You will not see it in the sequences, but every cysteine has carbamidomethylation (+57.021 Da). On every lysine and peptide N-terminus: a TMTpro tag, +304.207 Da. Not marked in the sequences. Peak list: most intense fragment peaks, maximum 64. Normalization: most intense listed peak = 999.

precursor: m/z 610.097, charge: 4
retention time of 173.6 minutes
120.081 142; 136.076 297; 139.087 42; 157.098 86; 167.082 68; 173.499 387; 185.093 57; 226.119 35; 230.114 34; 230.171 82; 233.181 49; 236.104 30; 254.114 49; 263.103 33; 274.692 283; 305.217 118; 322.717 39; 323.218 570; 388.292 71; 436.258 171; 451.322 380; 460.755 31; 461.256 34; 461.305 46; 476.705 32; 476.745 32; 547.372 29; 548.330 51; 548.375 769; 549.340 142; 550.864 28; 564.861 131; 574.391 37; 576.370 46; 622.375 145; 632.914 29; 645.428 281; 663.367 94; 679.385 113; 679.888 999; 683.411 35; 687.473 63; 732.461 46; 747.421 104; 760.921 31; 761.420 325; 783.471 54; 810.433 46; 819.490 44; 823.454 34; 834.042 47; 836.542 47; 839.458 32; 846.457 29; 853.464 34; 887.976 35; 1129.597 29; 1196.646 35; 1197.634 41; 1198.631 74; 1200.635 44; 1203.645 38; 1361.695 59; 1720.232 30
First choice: MLFKDDYPSSPPK (99%)
Intensity explained: 71%; Bonds covered: 11 of 12; Protein match: SUMO-conjugating enzyme UBC9 (Ube2i, P63280); Precursor neutral mass: 2436.359 Da
Assignments: immonium F = 120.081, immonium Y = 136.076, internal PS-CO = 157.098, internal PS-H2O = 167.082, internal PS = 185.093, y2²⁺ = 274.692, intact tag = 305.217, y3²⁺ = 323.218, b1 = 436.258, y1 = 451.322, y2 = 548.375, b2 = 549.340, b4²⁺ = 564.861, b5²⁺ = 622.375, y3 = 645.428, internal KDD = 663.367, b6²⁺ = 679.888, y4 = 732.461, b7²⁺ = 761.420, internal FKDD = 810.433, y5 = 819.490, b9²⁺ = 853.464, b10-H2O²⁺ = 887.976

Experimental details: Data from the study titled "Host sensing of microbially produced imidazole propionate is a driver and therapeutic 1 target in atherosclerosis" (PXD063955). Biological source: Mus musculus. Protein cleavage by trypsin. Setup: Orbitrap Fusion, HCD.